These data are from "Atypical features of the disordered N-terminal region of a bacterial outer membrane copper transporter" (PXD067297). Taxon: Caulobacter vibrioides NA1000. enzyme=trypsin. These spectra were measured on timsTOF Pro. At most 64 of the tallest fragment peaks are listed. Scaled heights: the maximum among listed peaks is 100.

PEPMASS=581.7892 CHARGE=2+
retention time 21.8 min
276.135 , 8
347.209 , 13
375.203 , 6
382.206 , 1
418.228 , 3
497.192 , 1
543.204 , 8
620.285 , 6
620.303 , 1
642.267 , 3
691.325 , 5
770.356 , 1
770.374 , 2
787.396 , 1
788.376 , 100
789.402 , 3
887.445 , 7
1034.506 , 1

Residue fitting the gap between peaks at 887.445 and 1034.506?
That is a gap of 147.061, so it matches phenylalanine (F) (residue mass 147.068).

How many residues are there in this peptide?
The peptide is 12 residues long.

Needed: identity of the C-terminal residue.
K, lysine.

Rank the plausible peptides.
{"AGFVPASDGN[+0.9840]VK": "95%"}

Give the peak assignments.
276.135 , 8 b3
347.209 , 13 a4
375.203 , 6 b4
382.206 , 1 none
418.228 , 3 y4
497.192 , 1 none
543.204 , 8 int PASDGN[+0.9840]
620.285 , 6 y6
620.303 , 1 none
642.267 , 3 none
691.325 , 5 y7
770.356 , 1 none
770.374 , 2 y8-18
787.396 , 1 none
788.376 , 100 y8
789.402 , 3 none
887.445 , 7 y9
1034.506 , 1 y10

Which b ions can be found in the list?
b3 and b4.

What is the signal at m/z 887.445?
The peak at m/z 887.445 is y9: the last 9 residues (VPASDGNVK), charge 1+.

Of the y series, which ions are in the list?
y4, y6, y7, y8, y9 and y10.